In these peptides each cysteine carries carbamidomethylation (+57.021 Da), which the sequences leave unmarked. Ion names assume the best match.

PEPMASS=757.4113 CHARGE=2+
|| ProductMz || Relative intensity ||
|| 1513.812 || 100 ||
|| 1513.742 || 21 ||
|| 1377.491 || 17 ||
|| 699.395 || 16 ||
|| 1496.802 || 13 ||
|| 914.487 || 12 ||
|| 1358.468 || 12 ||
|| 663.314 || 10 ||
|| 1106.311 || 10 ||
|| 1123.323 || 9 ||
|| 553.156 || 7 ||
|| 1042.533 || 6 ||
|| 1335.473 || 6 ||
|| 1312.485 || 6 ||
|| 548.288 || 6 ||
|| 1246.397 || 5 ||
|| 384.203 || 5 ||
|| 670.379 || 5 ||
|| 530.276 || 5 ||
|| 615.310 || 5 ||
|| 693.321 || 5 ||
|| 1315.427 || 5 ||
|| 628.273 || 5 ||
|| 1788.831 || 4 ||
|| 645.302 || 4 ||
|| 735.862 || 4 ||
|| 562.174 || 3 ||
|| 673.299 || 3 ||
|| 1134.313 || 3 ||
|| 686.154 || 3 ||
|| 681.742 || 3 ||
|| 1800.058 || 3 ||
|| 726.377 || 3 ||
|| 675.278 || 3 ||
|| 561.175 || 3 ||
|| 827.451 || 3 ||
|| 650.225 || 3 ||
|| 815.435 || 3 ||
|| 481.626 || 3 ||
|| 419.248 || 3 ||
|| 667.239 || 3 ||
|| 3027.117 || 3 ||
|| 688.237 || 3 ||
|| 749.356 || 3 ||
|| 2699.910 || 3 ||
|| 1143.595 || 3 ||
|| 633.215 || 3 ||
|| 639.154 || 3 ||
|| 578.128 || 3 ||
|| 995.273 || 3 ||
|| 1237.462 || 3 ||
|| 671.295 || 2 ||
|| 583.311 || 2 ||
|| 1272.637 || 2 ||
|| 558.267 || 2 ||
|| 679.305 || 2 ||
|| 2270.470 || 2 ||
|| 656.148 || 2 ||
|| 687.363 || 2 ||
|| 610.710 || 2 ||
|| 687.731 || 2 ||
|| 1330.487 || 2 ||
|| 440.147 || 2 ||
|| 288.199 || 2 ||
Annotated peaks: 583.311: b5-NH3; 687.363: b6; 699.395: y6; 726.377: b7-H2O; 815.435: b8; 827.451: y8; 914.487: y9; 1042.533: y10; 1143.595: y11; 1272.637: y12; 1513.812: prec
Candidate peptides:
- KLETQSGAPWGLAR (prob. 0.90)
PTMs: none; Elemental formula: C67H108N20O20; Monoisotopic mass: 1512.8049 Da; Backbone bonds with an ion: 6 of 13; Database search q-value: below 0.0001; Source protein: Sexual differentiation process putative subtilase-type proteinase isp6 (isp6, P40903); Position in protein: 178-191; Protein's organism: Schizosaccharomyces pombe; Neutral mass: 1512.808 Da; Order not shown by the fragments: K1-L2, G7-A8, P9-R14

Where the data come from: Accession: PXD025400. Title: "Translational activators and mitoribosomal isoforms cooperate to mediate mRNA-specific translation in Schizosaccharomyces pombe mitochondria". Species sampled: Schizosaccharomyces pombe 927. Recorded for this sample: material: mitochondria; extract: anti-cMyc immunoprecipitate. For digestion, trypsin was used. The instrument used was timsTOF Pro.